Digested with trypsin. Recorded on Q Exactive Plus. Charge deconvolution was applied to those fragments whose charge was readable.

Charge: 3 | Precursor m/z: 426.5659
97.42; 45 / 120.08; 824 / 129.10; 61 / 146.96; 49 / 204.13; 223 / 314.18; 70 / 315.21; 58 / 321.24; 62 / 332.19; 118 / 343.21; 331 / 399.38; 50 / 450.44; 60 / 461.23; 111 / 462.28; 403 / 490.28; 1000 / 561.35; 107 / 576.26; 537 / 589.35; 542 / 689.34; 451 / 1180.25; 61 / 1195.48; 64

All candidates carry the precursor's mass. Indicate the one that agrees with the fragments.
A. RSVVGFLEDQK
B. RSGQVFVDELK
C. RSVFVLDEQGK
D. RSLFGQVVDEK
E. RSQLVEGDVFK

RSVFVLDEQGK, option C.

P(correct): 0.99
Peak labels:
204.13	y2 +GK
332.19	y3 +Q
461.23	y4 +E
576.26	y5 +D
689.34	y6 +L
343.21	b3 +RSV
490.28	b4 +F
589.35	b5 +V
129.10	y1-H2O
314.18	y3-H2O
462.28	a4
561.35	a5
120.08	imm. F